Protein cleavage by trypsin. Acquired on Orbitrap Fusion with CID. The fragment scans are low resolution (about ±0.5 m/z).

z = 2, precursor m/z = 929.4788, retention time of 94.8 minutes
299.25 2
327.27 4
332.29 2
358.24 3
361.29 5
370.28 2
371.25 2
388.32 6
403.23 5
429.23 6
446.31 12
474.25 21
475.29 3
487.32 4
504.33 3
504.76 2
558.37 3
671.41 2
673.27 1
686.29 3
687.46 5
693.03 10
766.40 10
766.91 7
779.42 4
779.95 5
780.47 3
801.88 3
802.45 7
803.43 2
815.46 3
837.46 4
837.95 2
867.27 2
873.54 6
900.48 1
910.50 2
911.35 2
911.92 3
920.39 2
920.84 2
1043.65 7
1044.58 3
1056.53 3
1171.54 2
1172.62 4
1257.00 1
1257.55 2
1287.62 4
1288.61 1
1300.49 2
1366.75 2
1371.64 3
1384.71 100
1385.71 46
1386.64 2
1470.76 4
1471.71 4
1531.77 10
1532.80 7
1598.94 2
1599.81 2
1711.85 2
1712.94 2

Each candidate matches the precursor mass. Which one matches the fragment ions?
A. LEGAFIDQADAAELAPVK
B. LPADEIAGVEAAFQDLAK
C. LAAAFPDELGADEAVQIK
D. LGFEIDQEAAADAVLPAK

(C)

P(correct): 0.99
Identified fragments: y3 +QIK 388.32 | y4 +V 487.32 | y5 +A 558.37 | y6 +E 687.46 | y7 +D 802.45 | y8 +A 873.54 | y10 +LG 1043.65 | y11 +E 1172.62 | y12 +D 1287.62 | y13 +P 1384.71 | y13^2 693.03 | y14 +F 1531.77 | y14^2 766.40 | y15^2 +A 801.88 | y16^2 +A 837.46 | b4 327.27 | b5 +F 474.25 | b7 +PD 686.29 | b8 +E 815.46 | b11 +LGA 1056.53 | b12 +D 1171.54 | b14 +EA 1371.64 | b15 +V 1470.76 | b17 +QI 1711.85 | y3-H2O 370.28 | y13-H2O 1366.75 | b9-H2O 910.50 | a5 446.31 | b5 13C 475.29 | y7 13C 803.43 | y10 13C 1044.58 | y12 13C 1288.61 | y13 13C 1385.71 | b15 13C 1471.71 | y14 13C 1532.80 | b17 13C 1712.94